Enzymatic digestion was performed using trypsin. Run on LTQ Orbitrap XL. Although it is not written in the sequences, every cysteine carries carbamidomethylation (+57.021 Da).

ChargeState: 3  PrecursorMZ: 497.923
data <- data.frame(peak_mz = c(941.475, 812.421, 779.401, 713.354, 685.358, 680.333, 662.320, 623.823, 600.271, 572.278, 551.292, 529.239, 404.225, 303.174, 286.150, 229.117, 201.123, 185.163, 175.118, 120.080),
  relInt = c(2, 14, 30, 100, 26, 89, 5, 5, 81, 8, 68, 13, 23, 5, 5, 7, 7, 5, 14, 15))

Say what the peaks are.
175.12 is y1, 303.17 is y2, 404.23 is y3, 551.29 is y4, 680.33 is y5, 779.40 is y6, 286.15 is b2, 529.24 is b5, 600.27 is b6, 713.35 is b7, 812.42 is b8, 662.32 is y5-H2O, 572.28 is a6, 685.36 is a7, 201.12 is internal-VE-CO, 229.12 is internal-VE, 120.08 is Imm-F

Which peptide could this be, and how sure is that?
ERGDAALVEFTQR (firm, 99%)

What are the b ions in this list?
b2, b5, b6, b7 and b8.